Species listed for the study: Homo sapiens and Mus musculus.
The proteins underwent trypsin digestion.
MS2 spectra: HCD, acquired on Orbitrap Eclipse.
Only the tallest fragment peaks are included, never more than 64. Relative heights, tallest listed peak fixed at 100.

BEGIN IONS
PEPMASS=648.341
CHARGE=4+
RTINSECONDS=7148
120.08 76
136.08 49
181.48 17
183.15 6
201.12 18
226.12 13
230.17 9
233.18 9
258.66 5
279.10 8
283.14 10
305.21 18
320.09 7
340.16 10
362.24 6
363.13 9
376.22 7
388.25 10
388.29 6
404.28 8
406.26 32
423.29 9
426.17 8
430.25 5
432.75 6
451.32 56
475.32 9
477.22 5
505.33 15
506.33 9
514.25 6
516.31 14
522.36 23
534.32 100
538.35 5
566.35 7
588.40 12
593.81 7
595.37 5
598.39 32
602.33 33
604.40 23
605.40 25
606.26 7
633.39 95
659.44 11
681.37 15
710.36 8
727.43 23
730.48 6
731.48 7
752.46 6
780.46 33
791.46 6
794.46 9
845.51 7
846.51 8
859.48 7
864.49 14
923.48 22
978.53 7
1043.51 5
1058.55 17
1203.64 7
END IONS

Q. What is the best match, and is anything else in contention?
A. (+304.21)-TQVFYDISEPQNHEFK(+304.21)
Assignment confidence: very high

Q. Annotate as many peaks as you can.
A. 451.32 [y1]; 598.39 [y2]; 727.43 [y3]; 864.49 [y4]; 432.75 [y4^2+]; 978.53 [y5]; 1203.64 [y7]; 602.33 [y7^2+]; 710.36 [y9^2+]; 406.26 [b1]; 534.32 [b2]; 633.39 [b3]; 780.46 [b4]; 1058.55 [b6]; 593.81 [y7-NH3^2+]; 516.31 [b2-H2O]; 506.33 [a2]; 605.40 [a3]; 752.46 [a4]; 201.12 [int(IS)]; 226.12 [int(PQ)]; 279.10 [int(YD)]; 340.16 [int(PQN)]; 426.17 [int(FYD)]; 477.22 [int(PQNH)]; 606.26 [int(PQNHE)]; 120.08 [immonium F]; 136.08 [immonium Y]; 305.21 [tag ion]
Probable second peptide in the scan: (+304.21)-GILAADESTGSIAK(+304.21), 3+, precursor 647.71. Ions: 475.32 [b2]; 522.36 [y2]; 588.40 [b3]; 659.44 [b4]; 730.48 [b5]; 845.51 [b6]